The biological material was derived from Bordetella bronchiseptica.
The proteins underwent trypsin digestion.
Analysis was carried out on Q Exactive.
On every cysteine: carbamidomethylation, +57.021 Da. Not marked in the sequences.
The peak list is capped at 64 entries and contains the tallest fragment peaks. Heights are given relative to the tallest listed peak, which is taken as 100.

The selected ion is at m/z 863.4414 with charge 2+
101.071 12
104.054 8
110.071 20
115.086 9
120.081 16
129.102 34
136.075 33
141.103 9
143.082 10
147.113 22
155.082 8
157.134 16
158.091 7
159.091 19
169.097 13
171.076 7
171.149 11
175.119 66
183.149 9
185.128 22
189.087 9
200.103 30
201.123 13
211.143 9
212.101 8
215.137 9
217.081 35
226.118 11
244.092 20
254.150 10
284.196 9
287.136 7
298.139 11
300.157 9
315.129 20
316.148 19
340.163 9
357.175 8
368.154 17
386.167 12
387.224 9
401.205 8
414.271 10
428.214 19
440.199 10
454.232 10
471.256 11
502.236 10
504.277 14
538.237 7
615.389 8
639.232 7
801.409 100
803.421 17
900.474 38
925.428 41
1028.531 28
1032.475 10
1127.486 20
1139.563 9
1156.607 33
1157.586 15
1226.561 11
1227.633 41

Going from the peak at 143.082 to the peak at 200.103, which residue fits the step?
Gap: 57.021 | Match: glycine (G) | Residue mass: 57.021

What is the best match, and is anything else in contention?
1. AAGADLAQQVPAETVER - 99%

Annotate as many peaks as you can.
101.07 -> Imm-Q | 115.09 -> a2 | 143.08 -> b2 | 158.09 -> y1-NH3 | 175.12 -> y1 | 200.10 -> b3 | 244.09 -> int. GAD | 287.14 -> y2-NH3 | 298.14 -> int. PAE | 300.16 -> int. ADL | 315.13 -> int. AGAD | 357.18 -> int. GADL | 368.15 -> b5-H2O | 386.17 -> b5 | 401.21 -> int. AETV | 428.21 -> int. DLAQ | 504.28 -> y4 | 801.41 -> y7 | 900.47 -> y8 | 1028.53 -> y9 | 1139.56 -> y10-NH3 | 1227.63 -> y11
Likely co-fragmented peptide: SEVWVSDPSWENHR (2+, m/z 864.39): 217.08 -> b2 | 316.15 -> b3 | 925.43 -> y7 | 1127.49 -> y9 | 1226.56 -> y10